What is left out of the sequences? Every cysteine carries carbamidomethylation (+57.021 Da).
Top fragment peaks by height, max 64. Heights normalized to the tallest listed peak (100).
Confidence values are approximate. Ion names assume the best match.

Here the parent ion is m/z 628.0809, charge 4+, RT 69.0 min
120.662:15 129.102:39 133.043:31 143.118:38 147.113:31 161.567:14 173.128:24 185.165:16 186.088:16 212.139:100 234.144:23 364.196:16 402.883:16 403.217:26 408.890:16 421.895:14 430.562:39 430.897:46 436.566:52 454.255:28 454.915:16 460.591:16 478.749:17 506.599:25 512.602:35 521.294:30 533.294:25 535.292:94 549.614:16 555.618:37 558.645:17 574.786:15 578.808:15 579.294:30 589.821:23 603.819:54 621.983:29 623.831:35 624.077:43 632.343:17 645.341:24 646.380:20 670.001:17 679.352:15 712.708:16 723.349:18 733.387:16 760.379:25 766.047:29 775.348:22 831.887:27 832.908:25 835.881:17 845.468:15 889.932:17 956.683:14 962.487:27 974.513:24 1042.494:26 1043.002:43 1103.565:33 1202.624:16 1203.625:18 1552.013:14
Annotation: [(147.113, "y1 +K"), (234.144, "y2 +S"), (533.294, "y5 +GEL"), (646.380, "y6 +L"), (845.468, "y8 +AQ"), (974.513, "y9 +E"), (1103.565, "y10 +E"), (1202.624, "y11 +V"), (364.196, "b6²⁺"), (478.749, "b9²⁺ +TGA"), (535.292, "b10²⁺ +I"), (603.819, "b11²⁺ +H"), (402.883, "b11³⁺"), (436.566, "b12³⁺ +T"), (512.602, "b14³⁺ +VE"), (555.618, "b15³⁺ +E"), (579.294, "b16³⁺ +A"), (621.983, "b17³⁺ +Q"), (129.102, "y1-H2O"), (645.341, "b12-H2O²⁺"), (623.831, "p-NH3⁴⁺"), (624.077, "p-NH3⁴⁺ iso1"), (1203.625, "y11 iso1")]
Candidate: ERGRIDTGAIHTVEEAQLGELSK
Est. probability: 0.99
Runners-up: nothing close
Modified residues: none
Chemical formula: C105H177N33O38
Calculated monoisotopic mass: 2508.2932 Da
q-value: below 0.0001
Species: Trichoplusia ni
Precursor neutral mass: 2508.294 Da
Order not fixed by the main ion series: E1-D6, T7-A9, G19-L21

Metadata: Material from Trichoplusia ni was analysed. Sample details: strain: High Five cells; material: purified recombinant human UBR4/KCMF1/CALM1 complex with copurified insect proteins; extract: HisTrap affinity and size-exclusion purification. Proteins were digested with trypsin. Instrument used: Orbitrap Exploris 480. Fragmentation used: HCD.